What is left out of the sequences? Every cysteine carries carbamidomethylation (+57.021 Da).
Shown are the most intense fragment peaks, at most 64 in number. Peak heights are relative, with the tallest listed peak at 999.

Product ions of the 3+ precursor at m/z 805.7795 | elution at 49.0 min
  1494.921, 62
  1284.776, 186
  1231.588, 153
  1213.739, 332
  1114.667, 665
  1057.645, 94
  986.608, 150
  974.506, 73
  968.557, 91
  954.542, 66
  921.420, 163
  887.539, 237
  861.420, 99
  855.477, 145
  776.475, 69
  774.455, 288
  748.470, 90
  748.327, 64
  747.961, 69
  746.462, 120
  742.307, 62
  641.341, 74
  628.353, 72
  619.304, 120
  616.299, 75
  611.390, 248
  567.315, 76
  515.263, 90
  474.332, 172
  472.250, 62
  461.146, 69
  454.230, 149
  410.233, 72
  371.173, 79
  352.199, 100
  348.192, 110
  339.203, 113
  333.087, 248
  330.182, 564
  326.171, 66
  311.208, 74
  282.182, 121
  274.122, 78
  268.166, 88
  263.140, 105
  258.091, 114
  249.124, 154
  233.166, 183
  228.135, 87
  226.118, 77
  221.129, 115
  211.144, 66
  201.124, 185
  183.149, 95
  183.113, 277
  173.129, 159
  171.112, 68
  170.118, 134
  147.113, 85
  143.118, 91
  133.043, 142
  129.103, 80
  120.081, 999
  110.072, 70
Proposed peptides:
1. VTFLCGDAGPLAVGAVIYHK[hydroxyisobutyryl]LK (0.90)
Modifications: hydroxyisobutyrylation on K20; Chemical formula: C112H179N27O30S; Calculated mass: 2414.3032 Da; Error: +5.6 ppm; Bonds covered: 14 of 21; From protein: LanC-like protein 2 (Lancl2, Q9JJK2); Position in protein: 145-166; Order taken from the database: V1-T2, L4-A8, P10-L11, K20-L21
Peak assignments:
110.07 → H immonium
120.08 → F immonium
129.10 → y1-H2O
133.04 → C(cam) immonium
143.12 → AV-CO internal
147.11 → y1
171.11 → AV internal
173.13 → a2
183.11 → b2-H2O
183.15 → PL-CO internal
201.12 → b2
211.14 → PL internal
221.13 → TF-CO internal
226.12 → AGP internal
228.14 → AVG internal
249.12 → TF internal
268.17 → GPL internal
274.12 → LC internal
282.18 → PLA internal
330.18 → b3-H2O
333.09 → CGD internal
339.20 → AGPL internal
348.19 → b3
352.20 → HK[hydroxyisobutyryl] internal
474.33 → y3
515.26 → YHK[hydroxyisobutyryl] internal
611.39 → y4
747.96 → y13++
774.46 → y5
776.48 → y14++
887.54 → y6
921.42 → b9
986.61 → y7
1057.65 → y8
1114.67 → y9
1213.74 → y10
1284.78 → y11
1494.92 → y13

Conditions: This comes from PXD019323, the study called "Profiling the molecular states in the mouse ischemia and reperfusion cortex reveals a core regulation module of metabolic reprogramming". This one is from Mus musculus. The digest was prepared with trypsin. Acquired on Q Exactive Plus with HCD.